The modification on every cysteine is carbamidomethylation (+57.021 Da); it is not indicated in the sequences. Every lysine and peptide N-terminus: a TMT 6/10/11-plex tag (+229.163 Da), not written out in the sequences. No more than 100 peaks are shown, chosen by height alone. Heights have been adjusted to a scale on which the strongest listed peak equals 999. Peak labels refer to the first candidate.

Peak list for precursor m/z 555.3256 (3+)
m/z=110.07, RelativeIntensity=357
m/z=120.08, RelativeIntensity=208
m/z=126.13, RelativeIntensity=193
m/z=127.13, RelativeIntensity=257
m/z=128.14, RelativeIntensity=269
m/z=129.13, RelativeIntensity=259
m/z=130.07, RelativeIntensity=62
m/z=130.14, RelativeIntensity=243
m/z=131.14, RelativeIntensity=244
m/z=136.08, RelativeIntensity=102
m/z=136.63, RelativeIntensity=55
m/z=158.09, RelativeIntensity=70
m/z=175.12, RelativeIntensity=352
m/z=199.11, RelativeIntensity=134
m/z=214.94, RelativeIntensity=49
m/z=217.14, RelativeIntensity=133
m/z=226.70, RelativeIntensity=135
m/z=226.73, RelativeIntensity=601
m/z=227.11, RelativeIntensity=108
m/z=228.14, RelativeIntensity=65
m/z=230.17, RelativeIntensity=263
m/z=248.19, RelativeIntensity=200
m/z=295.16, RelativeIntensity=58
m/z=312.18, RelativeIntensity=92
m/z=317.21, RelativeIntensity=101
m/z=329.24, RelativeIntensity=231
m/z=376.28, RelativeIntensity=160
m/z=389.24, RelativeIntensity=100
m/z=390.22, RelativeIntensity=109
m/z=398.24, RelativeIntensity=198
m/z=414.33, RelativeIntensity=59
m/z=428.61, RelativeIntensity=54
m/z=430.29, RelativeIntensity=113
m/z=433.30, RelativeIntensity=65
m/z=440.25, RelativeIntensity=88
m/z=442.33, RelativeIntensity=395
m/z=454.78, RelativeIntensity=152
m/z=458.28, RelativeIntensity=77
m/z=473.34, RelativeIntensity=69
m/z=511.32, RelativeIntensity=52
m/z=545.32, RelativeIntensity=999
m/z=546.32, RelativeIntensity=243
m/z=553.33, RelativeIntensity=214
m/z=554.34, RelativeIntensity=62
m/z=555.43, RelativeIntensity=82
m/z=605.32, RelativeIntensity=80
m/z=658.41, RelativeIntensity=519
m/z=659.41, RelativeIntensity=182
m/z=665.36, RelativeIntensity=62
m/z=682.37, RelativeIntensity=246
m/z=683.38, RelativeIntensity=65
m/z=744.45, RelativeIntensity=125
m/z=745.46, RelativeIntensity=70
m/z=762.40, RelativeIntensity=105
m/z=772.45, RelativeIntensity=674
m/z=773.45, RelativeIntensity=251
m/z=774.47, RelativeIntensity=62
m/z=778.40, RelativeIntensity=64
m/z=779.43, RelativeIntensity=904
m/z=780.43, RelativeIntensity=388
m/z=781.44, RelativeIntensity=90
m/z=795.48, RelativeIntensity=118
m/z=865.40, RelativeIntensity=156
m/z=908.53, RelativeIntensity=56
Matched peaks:
- 175.12: y_1
- 312.18: y_2
- 440.25: y_3
- 553.33: y_4
- 682.37: y_5
- 779.43: y_6
- 390.22: y_6^2+
- 317.21: b_1
- 430.29: b_2
- 545.32: b_3
- 658.41: b_4
- 772.45: b_5
- 158.09: y_1-NH3
- 295.16: y_2-NH3
- 762.40: y_6-NH3
- 744.45: a_5
- 199.11: int. PE-CO
- 227.11: int. PE
- 228.14: int. LN
- 605.32: int. PELQH
- 110.07: immonium H
- 230.17: whole tag
- 126.13: tag reporter
- 127.13: tag reporter
- 128.14: tag reporter
- 129.13: tag reporter
- 130.14: tag reporter
- 131.14: tag reporter
- 546.32: b_3 isotope
- 554.34: y_4 isotope
- 659.41: b_4 isotope
- 683.38: y_5 isotope
- 745.46: a_5 isotope
- 773.45: b_5 isotope
- 774.47: b_5 2nd isotope
- 780.43: y_6 isotope
- 781.44: y_6 2nd isotope
Candidate: SIDLNLPELQHR [99%]
PTMs: only the fixed ones
Elemental formula: C70[13C]4H123N20[15N]O22
Calculated monoisotopic mass: 1662.9256 Da
Mass error: +17.6 ppm
Share of listed intensity explained: 70%
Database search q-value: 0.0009

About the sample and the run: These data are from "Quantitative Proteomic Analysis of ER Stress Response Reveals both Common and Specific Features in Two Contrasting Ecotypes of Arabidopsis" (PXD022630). organism=Arabidopsis thaliana. Protein cleavage by trypsin. Measured on Q Exactive (HCD).